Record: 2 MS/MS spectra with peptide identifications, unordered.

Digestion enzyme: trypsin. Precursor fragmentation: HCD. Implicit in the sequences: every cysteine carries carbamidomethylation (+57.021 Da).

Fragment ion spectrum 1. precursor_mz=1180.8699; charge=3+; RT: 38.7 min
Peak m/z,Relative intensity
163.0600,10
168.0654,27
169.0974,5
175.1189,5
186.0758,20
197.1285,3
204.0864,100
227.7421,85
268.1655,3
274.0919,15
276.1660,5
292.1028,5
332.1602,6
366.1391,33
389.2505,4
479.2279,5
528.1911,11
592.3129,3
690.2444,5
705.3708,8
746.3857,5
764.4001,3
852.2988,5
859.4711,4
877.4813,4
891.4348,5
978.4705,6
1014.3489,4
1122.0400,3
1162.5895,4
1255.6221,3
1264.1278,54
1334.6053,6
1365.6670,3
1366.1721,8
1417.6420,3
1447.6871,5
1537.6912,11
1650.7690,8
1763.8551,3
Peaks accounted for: 204.0864 [HexNAc oxonium] | 1264.1278 [Y1^2+] | 366.1391 [HexHexNAc oxonium] | 168.0654 [HexNAc-2H2O oxonium] | 186.0758 [HexNAc-H2O oxonium] | 528.1911 [Hex2HexNAc oxonium] | 705.3708 [y6] | 1366.1721 [Y2^2+ isotope] | 1334.6053 [y13] | 332.1602 [int PAY] | 978.4705 [y9] | 276.1660 [y2] | 1447.6871 [y14] | 746.3857 [b7-H2O] | 479.2279 [int PAYF] | 169.0974 [int AP] | 175.1189 [y1] | 891.4348 [y8] | 1162.5895 [Y0^2+] | 859.4711 [b8-H2O] | 389.2505 [y3] | 877.4813 [b8] | 592.3129 [int PAYFI] | 197.1285 [b2-H2O] | 764.4001 [b7] | 268.1655 [b3-H2O] | 1365.6670 [Y2^2+]
Proposed peptide: ITAPAYFILGGNQSGEGCVITR carrying about 1216 Da of N-glycan of unsettled composition, probability 90%

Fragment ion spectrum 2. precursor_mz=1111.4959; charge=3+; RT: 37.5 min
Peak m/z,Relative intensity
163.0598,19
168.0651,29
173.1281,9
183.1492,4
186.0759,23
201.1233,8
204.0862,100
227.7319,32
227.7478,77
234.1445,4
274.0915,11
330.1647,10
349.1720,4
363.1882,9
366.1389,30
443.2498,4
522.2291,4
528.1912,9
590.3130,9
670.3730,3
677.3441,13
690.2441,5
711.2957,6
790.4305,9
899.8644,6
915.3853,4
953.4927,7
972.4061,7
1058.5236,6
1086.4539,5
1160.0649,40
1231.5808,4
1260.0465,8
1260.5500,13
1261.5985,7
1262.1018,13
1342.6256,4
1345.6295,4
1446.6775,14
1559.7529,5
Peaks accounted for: 204.0862 [HexNAc oxonium] | 1160.0649 [Y1^2+] | 366.1389 [HexHexNAc oxonium] | 168.0651 [HexNAc-2H2O oxonium] | 186.0759 [HexNAc-H2O oxonium] | 1446.6775 [y13] | 677.3441 [y7] | 1262.1018 [Y2^2+ isotope] | 330.1647 [b3] | 528.1912 [Hex2HexNAc oxonium] | 173.1281 [a2] | 363.1882 [y3] | 590.3130 [y6] | 790.4305 [y8] | 201.1233 [b2] | 1261.5985 [Y2^2+] | 953.4927 [y9] | 1058.5236 [Y0^2+] | 1559.7529 [y14] | 1231.5808 [y11] | 1345.6295 [y12] | 443.2498 [b4] | 1342.6256 [Y3^2+] | 670.3730 [b6]
Proposed peptide: TVEINLTNDYYLSGGLSEK, glycosylated (about 1216 Da of glycan, composition uncertain), probability 90%